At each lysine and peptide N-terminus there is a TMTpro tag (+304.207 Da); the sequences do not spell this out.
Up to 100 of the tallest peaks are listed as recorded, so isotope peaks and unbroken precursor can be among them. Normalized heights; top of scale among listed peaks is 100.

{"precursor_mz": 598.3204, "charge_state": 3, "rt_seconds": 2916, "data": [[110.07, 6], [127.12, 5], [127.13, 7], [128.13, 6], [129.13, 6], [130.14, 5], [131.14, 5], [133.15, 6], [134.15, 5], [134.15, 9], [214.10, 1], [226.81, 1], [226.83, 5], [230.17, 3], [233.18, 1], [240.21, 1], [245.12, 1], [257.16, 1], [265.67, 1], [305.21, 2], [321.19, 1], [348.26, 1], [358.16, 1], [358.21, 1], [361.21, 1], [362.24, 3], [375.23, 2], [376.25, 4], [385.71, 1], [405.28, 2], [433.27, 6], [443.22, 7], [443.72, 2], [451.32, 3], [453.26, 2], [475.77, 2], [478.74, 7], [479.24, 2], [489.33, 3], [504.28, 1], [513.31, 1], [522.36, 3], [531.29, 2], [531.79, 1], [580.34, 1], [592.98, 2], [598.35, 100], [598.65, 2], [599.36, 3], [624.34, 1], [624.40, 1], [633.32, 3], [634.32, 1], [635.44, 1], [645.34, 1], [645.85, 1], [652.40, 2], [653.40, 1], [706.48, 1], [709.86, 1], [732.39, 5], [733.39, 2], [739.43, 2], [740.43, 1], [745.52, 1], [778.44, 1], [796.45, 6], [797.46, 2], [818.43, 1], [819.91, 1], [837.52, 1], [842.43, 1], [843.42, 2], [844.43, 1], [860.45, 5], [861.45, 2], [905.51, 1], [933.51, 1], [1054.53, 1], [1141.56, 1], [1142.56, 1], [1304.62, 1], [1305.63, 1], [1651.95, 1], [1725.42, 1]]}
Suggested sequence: ALYSGHQVEEISR
Estimated confidence: 0.99
Could also be: nothing close
Chemical formula: C72[13C]7H126N20[15N]2O25
Precursor mass error: -2.6 ppm
Matched intensity: 42%
Cleavages seen: 10 of 12
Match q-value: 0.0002
Protein match: Schlafen group 3-like DNA/RNA helicase domain-containing protein (Bd2676, Q6MJU2)
Position in protein: 193-205
Species: Bdellovibrio bacteriovorus
Observed mass: 1791.939 Da
Order taken from the database: I11-R13
Ion assignments:
tag reporter	134.15
tag reporter	127.13
tag reporter	133.15
tag reporter	128.13
imm H	110.07
tag reporter	129.13
b5+	796.45
tag reporter	131.14
tag reporter	130.14
tag reporter	127.12
tag reporter	134.15
y6+	732.39
y7+	860.45
b1+	376.25
b2+	489.33
y5+	633.32
y7+ 13C	861.45
b3+	652.40
b7++	531.29
b5+ 13C	797.46
cleaved tag	305.21
y3+	375.23
y7-NH3+	843.42
b4+	739.43
y6+ 13C	733.39
b5-H2O+	778.44
y4+	504.28
b7++ 13C	531.79
y10+	1141.56
y10+ 13C	1142.56
y7-NH3+ 13C	844.43
y2-NH3+	245.12
y5+ 13C	634.32
b9++ 13C	645.85
y11+	1304.62
b4+ 13C	740.43
y11+ 13C	1305.63
y9+	1054.53
y7-H2O+	842.43
b3+ 13C	653.40
a3+	624.40
b6+	933.51
y3-NH3+	358.21
b9++	645.34
int VEE	358.16
a1+	348.26

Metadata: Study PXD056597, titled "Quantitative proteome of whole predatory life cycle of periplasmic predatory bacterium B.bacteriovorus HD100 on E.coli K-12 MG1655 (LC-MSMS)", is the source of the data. Sample from Bdellovibrio bacteriovorus HD100. Peptides were produced with trypsin as the protease. Mass spectrometer used: Orbitrap Fusion Lumos.